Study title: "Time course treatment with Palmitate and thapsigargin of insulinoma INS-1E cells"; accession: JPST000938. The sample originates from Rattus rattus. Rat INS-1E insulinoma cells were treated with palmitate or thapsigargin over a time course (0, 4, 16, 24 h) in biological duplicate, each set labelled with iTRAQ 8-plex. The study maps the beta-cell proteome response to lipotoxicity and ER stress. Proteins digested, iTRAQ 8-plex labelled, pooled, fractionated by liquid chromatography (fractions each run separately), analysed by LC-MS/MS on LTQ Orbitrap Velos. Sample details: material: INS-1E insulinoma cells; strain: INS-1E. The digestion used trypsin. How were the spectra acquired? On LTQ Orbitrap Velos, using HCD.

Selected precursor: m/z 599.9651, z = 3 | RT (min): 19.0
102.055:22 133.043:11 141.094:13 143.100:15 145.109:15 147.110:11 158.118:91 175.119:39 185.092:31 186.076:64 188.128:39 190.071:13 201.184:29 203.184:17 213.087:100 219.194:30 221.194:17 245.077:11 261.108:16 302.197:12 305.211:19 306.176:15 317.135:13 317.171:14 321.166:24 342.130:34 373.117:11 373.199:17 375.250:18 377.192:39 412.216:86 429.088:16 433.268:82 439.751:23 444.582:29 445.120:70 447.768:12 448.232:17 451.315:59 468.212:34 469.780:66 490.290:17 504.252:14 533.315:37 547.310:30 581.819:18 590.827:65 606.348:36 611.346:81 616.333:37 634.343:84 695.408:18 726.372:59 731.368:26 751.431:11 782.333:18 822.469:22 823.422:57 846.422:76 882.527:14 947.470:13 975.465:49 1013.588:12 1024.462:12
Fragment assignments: y1 +K[iTRAQ8plex] 451.315, y2 +C[Carbamidomethyl] 611.346, y2++ 306.176, y3 +D 726.372, y4 +P 823.422, y4++ 412.216, b1 +[iTRAQ8plex]-Q 433.268, b2 +G 490.290, b3 +G 547.310, b4 +S 634.343, b6 +PD 846.422, b7 +E 975.465, b4-H2O 616.333, a4 606.348, a7 947.470, int(PDE) 342.130, int(PDC[Carbamidomethyl]) 373.117, Imm-E 102.055, Imm-C(cam) 133.043, cleaved tag 305.211
Possible peptides: {"[iTRAQ8plex]-QGGSPDEPDC[Carbamidomethyl]K[iTRAQ8plex]": 0.99}
PTMs: an iTRAQ 8-plex tag on the N-terminus, carbamidomethylation on C10 and an iTRAQ 8-plex tag on K11
Calculated monoisotopic mass: 1796.8824 Da
Mass error: -5.0 ppm
Intensity explained: 42%
Cleavages seen: 9 of 10
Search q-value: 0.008
From protein: A kinase (PRKA) anchor protein 8-like (Akap8l, A0A9K3Y6N0)
Location: 281-291